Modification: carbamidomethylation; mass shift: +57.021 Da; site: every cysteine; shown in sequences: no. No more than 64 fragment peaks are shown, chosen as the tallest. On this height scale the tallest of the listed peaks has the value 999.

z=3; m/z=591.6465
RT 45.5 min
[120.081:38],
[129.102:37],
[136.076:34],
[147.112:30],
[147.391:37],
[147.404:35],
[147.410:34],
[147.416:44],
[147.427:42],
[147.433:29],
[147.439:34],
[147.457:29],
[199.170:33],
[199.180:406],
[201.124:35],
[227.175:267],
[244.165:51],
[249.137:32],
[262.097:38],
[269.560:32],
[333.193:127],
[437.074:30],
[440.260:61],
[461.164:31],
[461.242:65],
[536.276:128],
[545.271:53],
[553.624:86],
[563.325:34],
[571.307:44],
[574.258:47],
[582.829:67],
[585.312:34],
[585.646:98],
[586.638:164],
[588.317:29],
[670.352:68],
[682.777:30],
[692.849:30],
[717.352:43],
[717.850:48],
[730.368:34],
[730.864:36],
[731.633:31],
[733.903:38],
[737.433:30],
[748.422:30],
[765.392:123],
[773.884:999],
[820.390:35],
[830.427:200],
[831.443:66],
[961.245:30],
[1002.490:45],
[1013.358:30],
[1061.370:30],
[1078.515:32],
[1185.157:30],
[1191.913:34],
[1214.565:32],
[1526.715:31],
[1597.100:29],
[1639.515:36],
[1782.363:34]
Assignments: y1 +K (147.112), y2 +W (333.193), y4 +PD (545.271), y12^2 (730.368), y13^2 +S (773.884), y14^2 +L (830.427), b2 +LL (227.175), y1-H2O (129.102), a2 (199.180), p-H2O^3 (585.646), internal LS (201.124), imm Y (136.076), y12^2 iso1 (730.864)
Call: LLSSDVTHYVIPDWK - probable
Mods: none | Elemental formula: C83H125N19O24 | Theoretical neutral mass: 1771.9145 Da | Precursor mass error: +1.8 ppm | Explained intensity: 51% | Backbone bonds with an ion: 6 of 14 | Neutral mass: 1771.918 Da

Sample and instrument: Sample conditions: run type: standard. Fragmentation: HCD. Sample: chemically synthesised peptides.